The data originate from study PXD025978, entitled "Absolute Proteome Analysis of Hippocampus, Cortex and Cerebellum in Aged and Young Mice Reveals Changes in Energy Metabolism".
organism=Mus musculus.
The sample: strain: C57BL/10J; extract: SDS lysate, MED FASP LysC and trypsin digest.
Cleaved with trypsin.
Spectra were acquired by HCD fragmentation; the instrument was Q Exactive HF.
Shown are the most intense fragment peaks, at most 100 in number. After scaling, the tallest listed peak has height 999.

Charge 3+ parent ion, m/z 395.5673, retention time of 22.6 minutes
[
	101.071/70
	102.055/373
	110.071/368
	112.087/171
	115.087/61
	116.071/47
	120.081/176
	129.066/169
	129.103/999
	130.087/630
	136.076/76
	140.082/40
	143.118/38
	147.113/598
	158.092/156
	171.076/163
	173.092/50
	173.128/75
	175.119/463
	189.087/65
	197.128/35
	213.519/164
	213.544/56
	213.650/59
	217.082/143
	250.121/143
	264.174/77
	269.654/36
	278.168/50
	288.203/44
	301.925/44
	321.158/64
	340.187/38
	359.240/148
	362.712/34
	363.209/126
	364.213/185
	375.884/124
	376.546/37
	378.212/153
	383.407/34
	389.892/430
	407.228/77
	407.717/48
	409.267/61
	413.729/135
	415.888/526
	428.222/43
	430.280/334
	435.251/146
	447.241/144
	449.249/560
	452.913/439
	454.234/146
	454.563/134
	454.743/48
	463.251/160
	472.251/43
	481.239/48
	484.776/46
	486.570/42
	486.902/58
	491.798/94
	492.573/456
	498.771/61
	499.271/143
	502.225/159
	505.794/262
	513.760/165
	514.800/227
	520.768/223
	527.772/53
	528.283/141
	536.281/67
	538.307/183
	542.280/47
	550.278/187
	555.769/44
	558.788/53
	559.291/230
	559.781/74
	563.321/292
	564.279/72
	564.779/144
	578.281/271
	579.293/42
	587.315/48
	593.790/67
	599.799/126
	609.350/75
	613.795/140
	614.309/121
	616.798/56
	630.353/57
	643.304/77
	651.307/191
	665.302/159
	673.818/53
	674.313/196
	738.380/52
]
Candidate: RLREAEAALR
Estimated confidence: 99%
Backbone bonds with an ion: 7 of 9; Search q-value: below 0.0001; Protein match: Pleckstrin homology domain-containing family D member 1 (Plekhd1, B2RPU2); Residues: 364-373; Taxon: Mus musculus; Observed mass: 1183.680 Da
Fragment annotation:
  449.249 b8^2+
  175.119 y1
  389.892 precursor-NH3^3+
  102.055 imm. E
  430.280 y4
  505.794 b9^2+
  514.800 y9^2+
  538.307 b4-NH3
  112.087 imm. R-NH3
  158.092 y1-NH3
  378.212 b6^2+
  359.240 y3
  413.729 b7^2+
  609.350 b5-NH3
  409.267 b3-NH3
  213.650 b3^2+
  630.353 y6
  738.380 b6-NH3
  278.168 b4^2+
  288.203 y2
  269.654 b4-NH3^2+